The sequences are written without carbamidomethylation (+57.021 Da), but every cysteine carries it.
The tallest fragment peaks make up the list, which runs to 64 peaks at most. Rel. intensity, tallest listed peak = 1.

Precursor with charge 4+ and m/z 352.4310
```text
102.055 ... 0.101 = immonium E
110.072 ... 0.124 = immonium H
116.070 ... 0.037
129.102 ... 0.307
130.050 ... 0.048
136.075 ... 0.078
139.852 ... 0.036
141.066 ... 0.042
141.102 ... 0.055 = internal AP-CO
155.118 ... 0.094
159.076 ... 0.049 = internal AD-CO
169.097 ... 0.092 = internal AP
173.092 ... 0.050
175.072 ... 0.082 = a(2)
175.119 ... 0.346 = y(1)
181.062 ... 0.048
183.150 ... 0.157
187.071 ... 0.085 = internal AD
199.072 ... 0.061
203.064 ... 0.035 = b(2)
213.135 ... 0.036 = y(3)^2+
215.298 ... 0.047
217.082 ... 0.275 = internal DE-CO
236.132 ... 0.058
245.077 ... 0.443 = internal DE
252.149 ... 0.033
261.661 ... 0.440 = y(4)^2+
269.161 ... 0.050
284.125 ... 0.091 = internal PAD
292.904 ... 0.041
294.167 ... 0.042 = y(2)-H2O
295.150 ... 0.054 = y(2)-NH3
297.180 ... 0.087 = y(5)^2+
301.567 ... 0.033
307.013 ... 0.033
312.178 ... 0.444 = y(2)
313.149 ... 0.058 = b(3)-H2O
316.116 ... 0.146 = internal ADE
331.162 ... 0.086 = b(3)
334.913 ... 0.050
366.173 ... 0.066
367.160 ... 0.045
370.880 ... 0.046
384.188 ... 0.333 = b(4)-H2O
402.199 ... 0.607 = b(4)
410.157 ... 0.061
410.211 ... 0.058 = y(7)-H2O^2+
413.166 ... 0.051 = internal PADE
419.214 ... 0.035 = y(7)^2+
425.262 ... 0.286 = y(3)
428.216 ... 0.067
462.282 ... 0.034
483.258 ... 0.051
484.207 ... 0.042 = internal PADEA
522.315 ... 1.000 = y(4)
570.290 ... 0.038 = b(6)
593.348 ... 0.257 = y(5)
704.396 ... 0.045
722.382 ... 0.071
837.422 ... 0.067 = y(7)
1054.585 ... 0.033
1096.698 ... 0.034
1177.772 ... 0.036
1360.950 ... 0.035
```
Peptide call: DSKAPADEAPIHR 0.99
Mods: none; Cleavages seen: 9 of 12; Neutral mass: 1405.695 Da; Residues whose order the peaks leave open: D1-S2, P5-A6, D7-E8

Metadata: Source organism: Dreissena rostriformis bugensis. Recorded for this sample: material: digestive gland. The proteins had been digested by trypsin. Instrument = Q Exactive HF-X.